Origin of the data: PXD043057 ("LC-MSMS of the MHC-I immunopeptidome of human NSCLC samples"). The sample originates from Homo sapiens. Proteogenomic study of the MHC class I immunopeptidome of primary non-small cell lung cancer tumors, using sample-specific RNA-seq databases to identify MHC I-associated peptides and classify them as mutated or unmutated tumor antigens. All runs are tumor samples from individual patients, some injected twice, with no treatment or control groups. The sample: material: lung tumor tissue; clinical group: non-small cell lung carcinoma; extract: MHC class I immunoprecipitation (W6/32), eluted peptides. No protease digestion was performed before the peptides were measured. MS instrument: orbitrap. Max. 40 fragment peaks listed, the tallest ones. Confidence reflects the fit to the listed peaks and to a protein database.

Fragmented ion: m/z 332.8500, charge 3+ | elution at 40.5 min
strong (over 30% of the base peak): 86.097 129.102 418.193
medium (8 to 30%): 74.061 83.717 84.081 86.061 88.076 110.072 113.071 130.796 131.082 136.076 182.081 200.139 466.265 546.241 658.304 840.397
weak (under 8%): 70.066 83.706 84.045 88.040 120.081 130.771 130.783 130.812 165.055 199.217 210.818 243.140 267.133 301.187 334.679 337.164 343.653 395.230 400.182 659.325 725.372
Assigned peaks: y2 = 267.13 | y3 = 395.23 | y4 = 466.27 | b4 = 418.19 | b4-H2O = 400.18 | int(AKT) = 301.19 | imm T = 74.06 | imm K-NH3 = 84.08 | imm L/I = 86.10 | imm D = 88.04 | imm F = 120.08
Rank 1: KSSDIAKTF - 98%
Formula: C44H73N11O15 | Calculated mass: 995.5288 Da | Explained intensity: 43% | Backbone bonds with an ion: 4 of 8 | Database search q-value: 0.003 | Protein match: Plastin-3 (PLS3, P13797) | Position in protein: 85-93 | Measured neutral mass: 995.528 Da | Order not fixed by the main ion series: K1-D4, T8-F9